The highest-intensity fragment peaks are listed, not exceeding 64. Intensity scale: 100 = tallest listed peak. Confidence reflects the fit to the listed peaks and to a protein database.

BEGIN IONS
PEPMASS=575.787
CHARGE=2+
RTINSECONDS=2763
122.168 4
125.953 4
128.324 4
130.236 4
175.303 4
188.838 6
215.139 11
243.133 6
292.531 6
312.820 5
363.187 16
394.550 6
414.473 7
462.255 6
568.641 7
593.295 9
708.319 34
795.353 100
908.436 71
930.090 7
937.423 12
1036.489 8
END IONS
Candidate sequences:
* ELLSDMVSEK (0.99)
Chemical formula: C48H83N11O19S; Monoisotopic mass: 1149.5587 Da; Matched intensity: 75%; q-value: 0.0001; Organism: Staphylococcus aureus; Precursor neutral mass: 1149.559 Da; Stretches of unproven order: E1-L2, S8-K10
What each peak is: 363.187 is y3 +SEK, 462.255 is y4 +V, 593.295 is y5 +M, 708.319 is y6 +D, 795.353 is y7 +S, 908.436 is y8 +L, 243.133 is b2 +EL, 215.139 is a2

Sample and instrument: Taxonomy: Staphylococcus aureus. Insoluble protein fraction digested with trypsin by microwave-assisted digestion (60°C, 30 min), dried, dissolved in 0.1% formic acid; nanoAcquity UPLC coupled to Q Exactive, HCD fragmentation. Sample conditions: extract: insoluble protein fraction, trypsin digest. Peptides were generated by digestion with trypsin. MS used: Q Exactive.